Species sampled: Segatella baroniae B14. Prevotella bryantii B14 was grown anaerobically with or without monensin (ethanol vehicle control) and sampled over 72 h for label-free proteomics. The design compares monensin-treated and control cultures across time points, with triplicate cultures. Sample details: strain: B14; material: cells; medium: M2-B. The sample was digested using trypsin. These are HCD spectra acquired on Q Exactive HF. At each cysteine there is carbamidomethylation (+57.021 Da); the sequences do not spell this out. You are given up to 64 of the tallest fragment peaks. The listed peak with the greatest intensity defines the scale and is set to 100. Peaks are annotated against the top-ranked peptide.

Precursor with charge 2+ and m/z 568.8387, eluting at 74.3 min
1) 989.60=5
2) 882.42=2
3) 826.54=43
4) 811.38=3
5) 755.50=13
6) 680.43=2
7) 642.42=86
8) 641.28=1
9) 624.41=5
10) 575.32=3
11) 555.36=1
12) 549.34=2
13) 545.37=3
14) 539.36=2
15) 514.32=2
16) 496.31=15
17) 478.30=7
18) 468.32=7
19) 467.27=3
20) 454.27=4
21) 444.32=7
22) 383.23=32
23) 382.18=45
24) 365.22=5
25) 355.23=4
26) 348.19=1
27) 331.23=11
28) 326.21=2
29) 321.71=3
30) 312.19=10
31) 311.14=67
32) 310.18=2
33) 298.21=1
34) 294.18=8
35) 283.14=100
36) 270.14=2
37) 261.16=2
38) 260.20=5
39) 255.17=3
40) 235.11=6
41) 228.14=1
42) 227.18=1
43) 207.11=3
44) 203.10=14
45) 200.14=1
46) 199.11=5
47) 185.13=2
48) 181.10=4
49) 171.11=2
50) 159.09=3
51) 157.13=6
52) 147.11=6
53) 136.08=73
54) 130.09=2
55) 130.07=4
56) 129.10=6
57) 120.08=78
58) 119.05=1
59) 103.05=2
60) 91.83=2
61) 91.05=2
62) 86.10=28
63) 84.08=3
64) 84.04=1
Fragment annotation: 283.14: a2, 642.42: y6, 120.08: immonium F, 136.08: immonium Y, 311.14: b2, 382.18: b3, 826.54: y8, 383.23: int. AIPT, 86.10: immonium L/I, 496.31: int. PTLAL, 755.50: y7, 331.23: y3, 312.19: int. IPT, 294.18: int. IPT-H2O, 444.32: y4, 147.11: y1, 235.11: int. YA, 157.13: int. AI-CO, 129.10: y1-H2O, 989.60: y9, 199.11: int. PT, 260.20: y2, 624.41: y6-H2O, 181.10: int. PT-H2O, 545.37: y5, 321.71: y6^2, 84.08: immonium K-NH3, 207.11: int. YA-CO, 130.09: y1-NH3, 171.11: int. PT-CO, 185.13: int. AI, 298.21: int. LAL, 348.19: int. YAI
Potential peptides:
1. FYAIPTLALK - 0.99
Mods: none
Formula: C57H89N11O13
Calculated mass: 1135.6641 Da
Share of listed intensity explained: 88%
Source protein: Uncharacterized protein (PBR_0908, D8DVA8)
Protein positions: 238-247